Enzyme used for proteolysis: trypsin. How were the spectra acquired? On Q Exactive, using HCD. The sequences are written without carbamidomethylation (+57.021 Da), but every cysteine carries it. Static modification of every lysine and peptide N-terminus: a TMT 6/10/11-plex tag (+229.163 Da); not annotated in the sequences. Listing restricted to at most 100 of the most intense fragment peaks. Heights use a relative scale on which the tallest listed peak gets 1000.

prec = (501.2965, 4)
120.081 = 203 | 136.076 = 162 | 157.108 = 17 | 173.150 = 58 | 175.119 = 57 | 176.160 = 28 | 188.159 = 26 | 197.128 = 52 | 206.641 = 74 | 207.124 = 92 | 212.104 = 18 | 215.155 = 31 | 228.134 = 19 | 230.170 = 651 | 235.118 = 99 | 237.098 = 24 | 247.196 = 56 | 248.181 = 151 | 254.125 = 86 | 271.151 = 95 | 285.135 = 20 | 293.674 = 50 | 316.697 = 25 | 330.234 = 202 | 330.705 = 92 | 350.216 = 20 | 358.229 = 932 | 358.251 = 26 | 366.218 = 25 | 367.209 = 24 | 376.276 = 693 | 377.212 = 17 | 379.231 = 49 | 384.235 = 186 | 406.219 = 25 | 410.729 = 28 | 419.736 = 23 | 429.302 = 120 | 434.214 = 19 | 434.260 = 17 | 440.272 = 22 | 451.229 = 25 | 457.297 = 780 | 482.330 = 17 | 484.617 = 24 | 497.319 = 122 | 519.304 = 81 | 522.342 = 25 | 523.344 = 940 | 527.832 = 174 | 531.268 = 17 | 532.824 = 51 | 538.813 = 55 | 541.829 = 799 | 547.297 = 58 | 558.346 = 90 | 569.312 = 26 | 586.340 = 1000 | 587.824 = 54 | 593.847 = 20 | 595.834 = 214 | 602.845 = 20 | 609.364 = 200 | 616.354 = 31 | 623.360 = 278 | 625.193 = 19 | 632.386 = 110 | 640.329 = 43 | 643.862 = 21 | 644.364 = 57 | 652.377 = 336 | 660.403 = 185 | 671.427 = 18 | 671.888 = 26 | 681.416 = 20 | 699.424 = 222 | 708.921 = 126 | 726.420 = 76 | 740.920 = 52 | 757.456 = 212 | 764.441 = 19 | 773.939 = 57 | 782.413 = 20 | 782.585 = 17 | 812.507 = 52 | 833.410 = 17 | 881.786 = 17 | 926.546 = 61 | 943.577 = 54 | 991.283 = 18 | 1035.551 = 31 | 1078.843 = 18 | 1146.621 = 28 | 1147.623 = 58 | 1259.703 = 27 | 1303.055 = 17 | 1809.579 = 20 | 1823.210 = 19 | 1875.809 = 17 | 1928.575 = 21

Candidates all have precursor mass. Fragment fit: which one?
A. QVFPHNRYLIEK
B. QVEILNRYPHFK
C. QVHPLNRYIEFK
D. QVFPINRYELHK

Selected: B, QVEILNRYPHFK. Matched b and y fragment ions: 4 for A, 19 for B, 5 for C and 3 for D.

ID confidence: 99%
Ions assigned: 376.276 is y1; 523.344 is y2; 660.403 is y3; 330.705 is y3 2+; 757.456 is y4; 379.231 is y4 2+; 538.813 is y6 2+; 595.834 is y7 2+; 652.377 is y8 2+; 708.921 is y9 2+; 358.229 is b1; 457.297 is b2; 586.340 is b3; 699.424 is b4; 812.507 is b5; 926.546 is b6; 541.829 is b7 2+; 623.360 is b8 2+; 671.888 is b9 2+; 643.862 is y8-NH3 2+; 764.441 is y10-H2O 2+; 440.272 is b2-NH3; 569.312 is b3-NH3; 681.416 is b4-H2O; 532.824 is b7-H2O 2+; 330.234 is a1; 429.302 is a2; 558.346 is a3; 671.427 is a4; 207.124 is internal-PH-CO; 228.134 is internal-LN; 235.118 is internal-PH; 271.151 is internal-NR; 285.135 is internal-HF; 384.235 is internal-LNR; 434.214 is internal-NRY; 497.319 is internal-ILNR; 531.268 is internal-NRYP; 547.297 is internal-LNRY; 120.081 is imm F; 136.076 is imm Y; 230.170 is whole tag